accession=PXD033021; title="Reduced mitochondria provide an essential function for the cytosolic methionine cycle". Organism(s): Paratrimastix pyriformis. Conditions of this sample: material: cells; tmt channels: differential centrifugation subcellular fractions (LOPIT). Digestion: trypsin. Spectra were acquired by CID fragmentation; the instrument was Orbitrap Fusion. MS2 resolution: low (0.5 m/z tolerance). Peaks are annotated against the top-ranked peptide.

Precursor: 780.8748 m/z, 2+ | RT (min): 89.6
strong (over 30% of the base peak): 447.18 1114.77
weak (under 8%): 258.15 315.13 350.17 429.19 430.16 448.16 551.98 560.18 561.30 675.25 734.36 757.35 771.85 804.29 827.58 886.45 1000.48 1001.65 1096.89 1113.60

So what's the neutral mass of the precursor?
Multiplying (m/z − 1.00728) by 2 gives a neutral mass of 1559.735 Da.

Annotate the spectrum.
350.17 y3
429.19 y4-H2O
430.16 y4-NH3
447.18 y4
448.16 y4 isotope
560.18 y5
561.30 b3
675.25 y6
757.35 b5
804.29 y7
886.45 b6
1000.48 y9
1114.77 b8

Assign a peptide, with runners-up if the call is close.
(tmt)-TTEPVEDIPC(cam)GN
Probability: 99%

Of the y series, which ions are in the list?
y3, y4, y5, y6, y7 and y9.

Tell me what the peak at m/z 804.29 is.
The signal at m/z 804.29 corresponds to y7, namely the last 7 residues (EDIPCGN), charge 1+.